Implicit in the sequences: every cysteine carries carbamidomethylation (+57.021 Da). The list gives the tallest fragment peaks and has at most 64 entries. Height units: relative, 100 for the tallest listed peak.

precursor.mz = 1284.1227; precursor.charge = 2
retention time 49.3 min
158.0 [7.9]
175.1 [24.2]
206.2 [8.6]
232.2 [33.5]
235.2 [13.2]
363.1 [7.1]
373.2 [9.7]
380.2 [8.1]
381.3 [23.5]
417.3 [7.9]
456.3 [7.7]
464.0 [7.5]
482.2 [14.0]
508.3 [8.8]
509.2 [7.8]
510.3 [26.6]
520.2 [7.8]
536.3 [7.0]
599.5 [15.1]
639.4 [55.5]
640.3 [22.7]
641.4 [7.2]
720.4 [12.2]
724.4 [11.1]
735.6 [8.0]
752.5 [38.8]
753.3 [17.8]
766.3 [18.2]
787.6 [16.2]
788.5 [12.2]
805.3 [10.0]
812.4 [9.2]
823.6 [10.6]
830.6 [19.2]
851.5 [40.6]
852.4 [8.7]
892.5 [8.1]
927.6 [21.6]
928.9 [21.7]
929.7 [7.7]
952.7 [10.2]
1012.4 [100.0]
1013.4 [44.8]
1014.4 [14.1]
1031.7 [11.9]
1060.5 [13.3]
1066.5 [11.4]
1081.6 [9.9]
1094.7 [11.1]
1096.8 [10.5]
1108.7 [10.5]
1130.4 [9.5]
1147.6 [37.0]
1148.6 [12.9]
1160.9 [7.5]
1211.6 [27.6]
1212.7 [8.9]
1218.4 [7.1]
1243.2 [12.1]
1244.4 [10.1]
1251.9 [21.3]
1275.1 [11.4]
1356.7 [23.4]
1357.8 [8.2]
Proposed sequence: LMAGHELVTEGFAPGQVGSSAM[+15.9949]PHK
Match probability: 99%
Modifications: oxidation on M22
Backbone bonds with an ion: 11 of 24
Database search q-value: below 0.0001
Organism: Mycolicibacterium smegmatis
Order not fixed by the main ion series: L1-G4, G11-A13, P14-V17, G18-S20, A21-M22, P23-K25
Fragment assignments:
639.4 b(6)
851.5 b(8)
752.5 b(7)
1211.6 y(12)
510.3 b(5)
381.3 y(3)
1356.7 b(13)
640.3 b(6) iso1
830.6 y(8)
753.3 b(7) iso1
599.5 y(5)
482.2 a(5)
1275.1 p-H2O 2+
724.4 a(7)
823.6 a(8)
952.7 b(9)
1081.6 b(10)
373.2 b(4)
812.4 y(8)-H2O
1212.7 y(12) iso1
852.4 b(8) iso1
1357.8 b(13) iso1

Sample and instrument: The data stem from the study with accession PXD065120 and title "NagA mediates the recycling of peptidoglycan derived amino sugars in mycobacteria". The material is from Mycolicibacterium smegmatis. Sample conditions: material: whole cells; medium: Middlebrook 7H9; time: mid-exponential phase (OD600 0.8); genotype: wild type. The enzyme used for digestion was trypsin. MS/MS acquired on Orbitrap Fusion. Fragment tolerance: 0.5 m/z.